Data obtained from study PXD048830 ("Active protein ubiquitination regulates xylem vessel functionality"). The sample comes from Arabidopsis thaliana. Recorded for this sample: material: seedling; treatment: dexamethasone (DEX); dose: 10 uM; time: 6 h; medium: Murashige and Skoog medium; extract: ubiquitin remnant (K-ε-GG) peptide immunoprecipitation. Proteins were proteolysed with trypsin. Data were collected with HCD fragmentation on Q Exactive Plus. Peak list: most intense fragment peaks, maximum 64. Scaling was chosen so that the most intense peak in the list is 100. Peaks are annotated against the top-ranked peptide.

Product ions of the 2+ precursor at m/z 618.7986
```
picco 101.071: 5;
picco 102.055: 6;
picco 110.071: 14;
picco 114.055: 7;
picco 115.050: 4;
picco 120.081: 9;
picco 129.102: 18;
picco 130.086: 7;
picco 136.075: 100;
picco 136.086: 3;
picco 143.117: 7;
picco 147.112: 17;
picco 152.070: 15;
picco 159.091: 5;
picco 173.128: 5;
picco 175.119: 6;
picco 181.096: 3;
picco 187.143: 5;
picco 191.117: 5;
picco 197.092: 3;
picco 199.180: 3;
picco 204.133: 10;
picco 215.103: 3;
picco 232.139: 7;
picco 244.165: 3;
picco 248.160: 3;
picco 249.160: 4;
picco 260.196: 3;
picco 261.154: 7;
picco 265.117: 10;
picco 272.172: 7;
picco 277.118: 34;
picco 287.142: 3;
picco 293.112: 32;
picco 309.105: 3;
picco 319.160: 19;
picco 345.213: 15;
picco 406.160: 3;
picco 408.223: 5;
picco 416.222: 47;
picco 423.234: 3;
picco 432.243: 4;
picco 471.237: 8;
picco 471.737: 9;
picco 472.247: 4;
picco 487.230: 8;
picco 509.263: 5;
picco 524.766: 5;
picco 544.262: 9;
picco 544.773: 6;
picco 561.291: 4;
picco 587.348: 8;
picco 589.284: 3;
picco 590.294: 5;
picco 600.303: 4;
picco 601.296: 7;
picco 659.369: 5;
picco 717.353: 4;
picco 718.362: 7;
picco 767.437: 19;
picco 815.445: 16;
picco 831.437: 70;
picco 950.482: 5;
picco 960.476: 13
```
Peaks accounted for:
ion	m/z
imm E	102.055
b1	114.055
y1-H2O	129.102
y1-NH3	130.086
imm Y	136.075
y1	147.112
y2	248.160
internal-YE-CO	265.117
b2	277.118
internal-YE	293.112
y3	345.213
b3	406.160
y6 2+	416.222
y7-H2O 2+	471.737
internal-PM[Oxidation]K[GG]	487.230
y4	587.348
y5-NH3	717.353
y6-CH4SO	767.437
y6	831.437
y7	960.476
Potential peptides:
#1 [Acetyl]-AYEPM[Oxidation]K[GG]PTK [very high]
Chemical formula: C54H85N13O18S
Share of listed intensity explained: 62%
Bonds covered: 7 of 8
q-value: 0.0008